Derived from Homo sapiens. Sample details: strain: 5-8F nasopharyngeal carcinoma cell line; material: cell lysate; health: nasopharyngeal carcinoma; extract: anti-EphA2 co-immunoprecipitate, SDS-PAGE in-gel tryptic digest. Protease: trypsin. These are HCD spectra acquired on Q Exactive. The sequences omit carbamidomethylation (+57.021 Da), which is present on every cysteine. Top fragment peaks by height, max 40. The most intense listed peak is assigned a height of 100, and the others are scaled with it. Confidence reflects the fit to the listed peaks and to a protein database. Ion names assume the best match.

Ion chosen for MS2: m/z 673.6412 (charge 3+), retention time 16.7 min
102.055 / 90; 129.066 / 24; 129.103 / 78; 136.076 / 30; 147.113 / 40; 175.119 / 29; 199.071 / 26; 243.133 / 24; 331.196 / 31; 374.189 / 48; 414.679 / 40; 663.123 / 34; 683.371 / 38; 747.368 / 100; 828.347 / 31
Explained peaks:
* 102.055 = immonium E
* 129.103 = y1-H2O
* 147.113 = y1
* 331.196 = y3
* 374.189 = y7(2+)
* 414.679 = b7(2+)
* 683.371 = y7-CH4SO
* 747.368 = y7
* 828.347 = b7
Suggested sequence: TM(ox)IVHDDVESEPAM(ox)TPSK
ID confidence: toss-up, 60%